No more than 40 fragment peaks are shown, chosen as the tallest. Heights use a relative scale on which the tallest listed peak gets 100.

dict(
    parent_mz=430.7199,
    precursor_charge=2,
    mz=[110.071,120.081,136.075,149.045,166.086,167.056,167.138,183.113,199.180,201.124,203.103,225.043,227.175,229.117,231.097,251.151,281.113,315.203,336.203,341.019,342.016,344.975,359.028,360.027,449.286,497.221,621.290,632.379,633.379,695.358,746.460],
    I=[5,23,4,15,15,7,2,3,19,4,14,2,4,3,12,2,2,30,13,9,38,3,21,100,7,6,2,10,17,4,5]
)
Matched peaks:
166.086  y1 +F
281.113  y2 +D
336.203  b3 +VVH
449.286  b4 +I
695.358  b6 +MD
110.071  imm. H
120.081  imm. F
Best match: VVHIMDF (confidence 75%); or another sequence or form (confidence 25%)
Precursor neutral mass: 859.425 Da

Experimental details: The sample material stems from Homo sapiens. Sample conditions: strain: HEK293T; material: cell lysate immunoprecipitate; genotype: overexpression of tagged ZMYND8, ubiquitin and SPOP. Protein cleavage by trypsin. The mass spectrometer used for acquisition was LTQ Orbitrap Elite. Peaks come from MaxQuant's processed lists, in which most multiply charged fragments are given as 1+.